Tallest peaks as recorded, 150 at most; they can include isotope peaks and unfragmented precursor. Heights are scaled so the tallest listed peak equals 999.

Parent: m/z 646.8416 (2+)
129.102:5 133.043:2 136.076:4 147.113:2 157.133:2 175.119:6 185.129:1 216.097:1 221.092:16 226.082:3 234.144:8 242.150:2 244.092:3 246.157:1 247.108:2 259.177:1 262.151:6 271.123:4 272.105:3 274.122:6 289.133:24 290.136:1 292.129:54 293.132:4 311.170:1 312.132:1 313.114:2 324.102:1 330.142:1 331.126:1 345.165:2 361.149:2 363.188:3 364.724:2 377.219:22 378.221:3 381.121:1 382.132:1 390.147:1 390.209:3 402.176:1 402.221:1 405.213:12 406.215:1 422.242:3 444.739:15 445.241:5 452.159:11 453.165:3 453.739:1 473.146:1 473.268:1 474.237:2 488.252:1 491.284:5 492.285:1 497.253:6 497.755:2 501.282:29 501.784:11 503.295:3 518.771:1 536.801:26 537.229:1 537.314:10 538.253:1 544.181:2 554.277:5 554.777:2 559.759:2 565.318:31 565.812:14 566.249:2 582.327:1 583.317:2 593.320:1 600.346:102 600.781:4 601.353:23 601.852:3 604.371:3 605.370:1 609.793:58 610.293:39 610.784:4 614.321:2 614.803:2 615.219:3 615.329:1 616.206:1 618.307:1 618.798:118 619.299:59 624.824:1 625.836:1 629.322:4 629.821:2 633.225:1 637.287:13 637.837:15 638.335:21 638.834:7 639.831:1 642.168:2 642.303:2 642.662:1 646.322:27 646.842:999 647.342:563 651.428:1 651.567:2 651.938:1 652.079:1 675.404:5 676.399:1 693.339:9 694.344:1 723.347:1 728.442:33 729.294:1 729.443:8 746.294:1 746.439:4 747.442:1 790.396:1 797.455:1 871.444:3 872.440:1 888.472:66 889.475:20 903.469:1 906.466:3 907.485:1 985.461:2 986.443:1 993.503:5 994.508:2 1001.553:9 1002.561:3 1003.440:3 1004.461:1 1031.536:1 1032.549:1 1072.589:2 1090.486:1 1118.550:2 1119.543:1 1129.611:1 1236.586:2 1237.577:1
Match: YGAIC[Carbamidomethyl]KPLQSR
ID confidence: 99%
Bond coverage: 10 of 10; Observed mass: 1291.669 Da; Stretches of unproven order: none
Explained peaks: imm C(cam) = 133.04; imm Y = 136.08; int AI-CO = 157.13; y1 = 175.12; int AI = 185.13; int QS = 216.10; b2 = 221.09; int LQ = 242.15; y2 = 262.15; int IC[Carbamidomethyl] = 274.12; int C[Carbamidomethyl]K = 289.13; int C[Carbamidomethyl]K isotope = 290.14; b3 = 292.13; b3 isotope = 293.13; y6++ = 364.72; a4 = 377.22; a4 isotope = 378.22; y3 = 390.21; b4 = 405.21; b4 isotope = 406.22; y7++ = 444.74; y7++ isotope = 445.24; y8++ = 501.28; y8++ isotope = 501.78; y4 = 503.30; y9++ = 536.80; y5-NH3 = 583.32; y5 = 600.35; y5 isotope = 601.35; parent-H2O++ = 637.84; parent-NH3++ = 638.34; parent-NH3++ isotope = 638.83; parent++ = 646.84; parent++ isotope = 647.34; b6 = 693.34; b6 isotope = 694.34; y6 = 728.44; y6 isotope = 729.44; b7 = 790.40; y7-NH3 = 871.44; y7-NH3 isotope = 872.44; y7 = 888.47; y7 isotope = 889.48; b8 = 903.47; y8 = 1001.55; y8 isotope = 1002.56; b9 = 1031.54; y9 = 1072.59; y10 = 1129.61

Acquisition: Sample details: run type: standard. The method of fragmentation was HCD. Material: synthetic peptides.